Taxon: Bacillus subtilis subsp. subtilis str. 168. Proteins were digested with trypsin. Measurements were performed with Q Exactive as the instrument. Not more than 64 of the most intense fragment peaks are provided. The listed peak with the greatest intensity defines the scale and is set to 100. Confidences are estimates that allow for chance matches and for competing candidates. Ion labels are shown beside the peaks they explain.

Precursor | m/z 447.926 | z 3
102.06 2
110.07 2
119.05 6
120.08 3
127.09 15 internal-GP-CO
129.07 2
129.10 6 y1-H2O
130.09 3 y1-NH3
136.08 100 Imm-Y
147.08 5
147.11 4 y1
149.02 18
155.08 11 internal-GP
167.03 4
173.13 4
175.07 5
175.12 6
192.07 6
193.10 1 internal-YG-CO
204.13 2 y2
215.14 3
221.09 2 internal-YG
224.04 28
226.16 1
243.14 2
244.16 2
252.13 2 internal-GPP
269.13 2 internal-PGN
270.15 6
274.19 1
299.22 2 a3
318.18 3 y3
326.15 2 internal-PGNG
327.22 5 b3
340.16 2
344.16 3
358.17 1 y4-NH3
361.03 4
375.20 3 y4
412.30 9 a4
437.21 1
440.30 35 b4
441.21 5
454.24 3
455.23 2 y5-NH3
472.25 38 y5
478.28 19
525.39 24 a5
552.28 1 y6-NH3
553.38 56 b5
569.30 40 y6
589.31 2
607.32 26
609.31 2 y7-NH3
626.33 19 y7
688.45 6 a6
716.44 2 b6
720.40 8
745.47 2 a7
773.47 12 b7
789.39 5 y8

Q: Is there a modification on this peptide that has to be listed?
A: No, none to report.

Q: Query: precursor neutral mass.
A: Mass (neutral) 1340.756 Da, computed as (m/z − 1.00728) × 3.

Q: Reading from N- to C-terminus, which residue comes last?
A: Lysine (K)

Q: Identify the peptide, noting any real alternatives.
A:
1. RGILLYGPPGNGK (99%)

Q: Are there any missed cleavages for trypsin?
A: Number missed: 1, directly after R1.

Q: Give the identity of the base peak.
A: Ion: Imm-Y. m/z: 136.08. Corresponds to the immonium ion of tyrosine.

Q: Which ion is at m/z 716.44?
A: The m/z 716.44 peak is b6, meaning the first 6 residues (RGILLY), charge 1+.